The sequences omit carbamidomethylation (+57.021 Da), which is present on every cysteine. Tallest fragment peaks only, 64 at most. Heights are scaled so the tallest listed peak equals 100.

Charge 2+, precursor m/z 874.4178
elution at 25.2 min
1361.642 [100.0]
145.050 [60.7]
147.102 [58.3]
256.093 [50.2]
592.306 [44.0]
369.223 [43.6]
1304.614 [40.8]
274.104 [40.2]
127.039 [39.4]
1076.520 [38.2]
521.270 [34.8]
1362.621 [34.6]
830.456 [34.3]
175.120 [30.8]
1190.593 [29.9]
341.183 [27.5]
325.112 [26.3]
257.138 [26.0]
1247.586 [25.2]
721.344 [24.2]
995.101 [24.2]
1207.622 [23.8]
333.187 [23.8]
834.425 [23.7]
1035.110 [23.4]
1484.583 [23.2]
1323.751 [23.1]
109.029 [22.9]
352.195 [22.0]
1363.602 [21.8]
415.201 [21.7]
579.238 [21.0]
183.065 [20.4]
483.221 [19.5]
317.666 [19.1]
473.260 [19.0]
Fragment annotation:
ion	m/z
y_1+ +R	175.120
y_3+ +SA	333.187
y_5+ +ST	521.270
y_6+ +A	592.306
y_7+ +E	721.344
y_8+ +L	834.425
y_11+ +GGQ	1076.520
y_13+ +GG	1190.593
y_14+ +G	1247.586
y_15+ +G	1304.614
y_16+ +G	1361.642
b_3+ +EGS	274.104
b_3-H2O+	256.093
b_6-H2O+	483.221
Candidates:
* EGSIGGGGGGGQLEASTSAR (prob. 99%)
Mods: none | Formula: C68H114N24O30 | Calculated mass: 1746.8133 Da | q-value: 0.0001 | Protein match: Uncharacterized protein (CHLRE_16g669750v5, A0A2K3CUA6) | Residues: 309-328 | Order taken from the database: E1-S3, G10-Q12, S16-T17, S18-A19

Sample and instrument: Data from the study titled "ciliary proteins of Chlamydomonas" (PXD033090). The sample originates from Chlamydomonas reinhardtii. Sample details: strain: 21gr (CC-1690, mt+); genotype: wild type; material: cilia. The protease here was trypsin. Instrument and fragmentation method: Q Exactive HF, HCD.